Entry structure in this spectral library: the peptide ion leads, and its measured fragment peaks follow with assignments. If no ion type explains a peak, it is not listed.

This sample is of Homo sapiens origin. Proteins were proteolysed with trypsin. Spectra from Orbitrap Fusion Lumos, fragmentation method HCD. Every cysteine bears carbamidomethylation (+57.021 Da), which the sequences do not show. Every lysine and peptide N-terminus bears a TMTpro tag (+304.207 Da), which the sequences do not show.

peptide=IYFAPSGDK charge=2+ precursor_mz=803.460
(305.214 335) <intact tag>
(313.150 38) <internal-APSG>
(390.304 406) <a_1>
(418.299 818) <b_1>
(451.320 571) <y_1>
(553.367 61) <a_2>
(566.347 51) <y_2>
(581.362 433) <b_2>
(623.369 133) <y_3>
(700.436 99) <a_3>
(710.400 79) <y_4>
(728.431 497) <b_3>
(771.473 58) <a_4>
(789.445 39) <y_5-H2O>
(799.468 451) <b_4>
(807.453 999) <y_5>
(878.491 259) <y_6>
(1025.561 123) <y_7>
(1155.600 34) <b_8>
(1188.623 140) <y_8>
ID confidence: firm

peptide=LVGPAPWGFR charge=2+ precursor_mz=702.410
(120.081 130) <imm. F>
(159.091 183) <imm. W>
(175.119 400) <y_1>
(305.214 306) <intact tag>
(341.160 150) <internal-PWG>
(362.182 154) <y_3-NH3>
(379.209 87) <y_3>
(390.304 342) <a_1>
(418.299 912) <b_1>
(489.373 70) <a_2>
(517.367 572) <b_2>
(574.389 323) <b_3>
(645.314 331) <y_5-NH3>
(662.341 326) <y_5>
(693.404 100) <precursor-H2O²⁺>
(714.484 202) <a_5>
(742.479 797) <b_5>
(830.430 352) <y_7>
(870.426 223) <y_8-NH3>
(887.452 940) <y_8>
(969.495 89) <y_9-NH3>
(986.520 999) <y_9>
(997.616 91) <a_7>
(1025.611 84) <b_7>
(1082.633 73) <b_8>
ID confidence: firm